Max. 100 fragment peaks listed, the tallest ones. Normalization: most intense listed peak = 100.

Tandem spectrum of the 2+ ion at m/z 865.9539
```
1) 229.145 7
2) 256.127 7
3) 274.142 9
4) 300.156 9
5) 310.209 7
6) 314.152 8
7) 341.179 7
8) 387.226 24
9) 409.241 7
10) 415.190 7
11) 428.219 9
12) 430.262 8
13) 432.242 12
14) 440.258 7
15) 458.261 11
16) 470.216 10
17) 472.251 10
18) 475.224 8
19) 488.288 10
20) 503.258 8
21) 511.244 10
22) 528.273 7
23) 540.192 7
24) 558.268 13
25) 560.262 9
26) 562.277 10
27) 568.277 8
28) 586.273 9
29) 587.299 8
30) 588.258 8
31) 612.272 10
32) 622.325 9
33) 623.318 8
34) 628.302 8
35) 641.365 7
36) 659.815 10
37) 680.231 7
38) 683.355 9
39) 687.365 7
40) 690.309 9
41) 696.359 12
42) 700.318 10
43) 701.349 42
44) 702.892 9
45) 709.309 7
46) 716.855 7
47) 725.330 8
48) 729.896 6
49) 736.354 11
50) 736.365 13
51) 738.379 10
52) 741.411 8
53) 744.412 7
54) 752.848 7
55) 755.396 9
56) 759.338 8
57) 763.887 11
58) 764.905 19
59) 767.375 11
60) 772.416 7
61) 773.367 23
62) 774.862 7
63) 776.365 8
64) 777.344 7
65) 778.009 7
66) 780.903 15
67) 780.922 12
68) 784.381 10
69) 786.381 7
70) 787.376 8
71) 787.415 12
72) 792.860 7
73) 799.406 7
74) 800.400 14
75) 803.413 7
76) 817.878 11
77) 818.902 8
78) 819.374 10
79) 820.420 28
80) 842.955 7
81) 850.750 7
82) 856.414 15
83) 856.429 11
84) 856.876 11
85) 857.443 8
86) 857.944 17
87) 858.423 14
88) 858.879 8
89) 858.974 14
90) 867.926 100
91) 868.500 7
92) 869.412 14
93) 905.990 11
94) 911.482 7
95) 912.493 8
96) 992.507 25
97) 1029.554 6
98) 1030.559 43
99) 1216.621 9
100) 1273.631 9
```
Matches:
#1 TTAIAGGEPIPYQIGDK, probability 99%
Calculated monoisotopic mass: 1729.8887 Da
Precursor mass error: +2.6 ppm
Matched intensity: 21%
Cleavages seen: 8 of 16
Measured neutral mass: 1729.893 Da
Order taken from the database: G7-E8, P9-I10, P11-Q13, I14-K17
Interpreted peaks: 256.127 -> b3-H2O+; 274.142 -> b3+; 387.226 -> b4+; 432.242 -> y4+; 458.261 -> b5+; 701.349 -> b8+; 764.905 -> y15++; 820.420 -> y7+; 857.443 -> precursor-NH3++; 911.482 -> b10+; 912.493 -> b10+ isotope; 1030.559 -> y9+; 1216.621 -> y11+; 1273.631 -> y12+

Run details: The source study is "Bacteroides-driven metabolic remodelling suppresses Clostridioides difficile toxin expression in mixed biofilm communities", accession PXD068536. Taxon: Phocaeicola dorei CL02T00C15. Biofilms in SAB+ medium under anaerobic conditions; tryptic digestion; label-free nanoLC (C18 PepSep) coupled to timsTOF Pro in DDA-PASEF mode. The protein sample was treated with trypsin for digestion. Source instrument: timsTOF Pro.